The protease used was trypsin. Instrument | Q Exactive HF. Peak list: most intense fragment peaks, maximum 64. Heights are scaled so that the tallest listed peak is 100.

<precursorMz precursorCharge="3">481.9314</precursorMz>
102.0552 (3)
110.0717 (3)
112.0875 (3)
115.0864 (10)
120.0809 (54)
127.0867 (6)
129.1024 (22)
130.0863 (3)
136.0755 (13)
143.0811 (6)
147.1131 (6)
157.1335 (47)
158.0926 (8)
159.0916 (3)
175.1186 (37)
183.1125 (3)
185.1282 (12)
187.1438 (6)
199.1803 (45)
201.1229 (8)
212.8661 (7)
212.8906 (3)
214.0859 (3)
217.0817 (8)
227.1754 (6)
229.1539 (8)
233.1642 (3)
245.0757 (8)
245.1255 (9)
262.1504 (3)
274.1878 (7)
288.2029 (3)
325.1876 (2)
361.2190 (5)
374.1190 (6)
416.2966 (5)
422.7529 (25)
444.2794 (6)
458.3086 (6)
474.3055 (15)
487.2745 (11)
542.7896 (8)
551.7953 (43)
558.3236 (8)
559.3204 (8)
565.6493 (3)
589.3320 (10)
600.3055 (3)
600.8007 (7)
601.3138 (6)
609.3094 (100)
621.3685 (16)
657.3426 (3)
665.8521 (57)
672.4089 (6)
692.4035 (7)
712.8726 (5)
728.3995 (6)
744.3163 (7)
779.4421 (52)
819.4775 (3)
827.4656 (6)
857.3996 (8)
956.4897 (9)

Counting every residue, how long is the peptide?
A total of 12 residues.

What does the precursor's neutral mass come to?
In daltons, 1442.772, from (m/z − 1.00728) × 3.

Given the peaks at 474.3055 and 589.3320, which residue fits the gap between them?
gap=115.0265; residue=aspartate (D); residue mass=115.0269

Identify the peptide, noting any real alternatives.
IIDEEVRDIVSR - 99%

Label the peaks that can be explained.
y1+ = 175.1186 | y2+ = 262.1504 | y3+ = 361.2190 | y4+ = 474.3055 | y5+ = 589.3320 | y7++ = 422.7529 | y8++ = 487.2745 | y9++ = 551.7953 | y10++ = 609.3094 | y11++ = 665.8521 | b2+ = 227.1754 | y1-NH3+ = 158.0926 | y2-NH3+ = 245.1255 | y6-NH3+ = 728.3995 | y7-NH3+ = 827.4656 | y9-H2O++ = 542.7896 | y10-H2O++ = 600.3055 | y10-NH3++ = 600.8007 | y11-NH3++ = 657.3426 | a2+ = 199.1803 | internal-DE-CO = 217.0817 | internal-DE = 245.0757 | internal-DEE = 374.1190 | immonium E = 102.0552 | immonium R-NH3 = 112.0875

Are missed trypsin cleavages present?
1, located after R7.

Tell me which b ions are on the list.
b2.

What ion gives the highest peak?
Ion y10++ is the peak at m/z 609.3094: the last 10 residues (DEEVRDIVSR), charge 2+.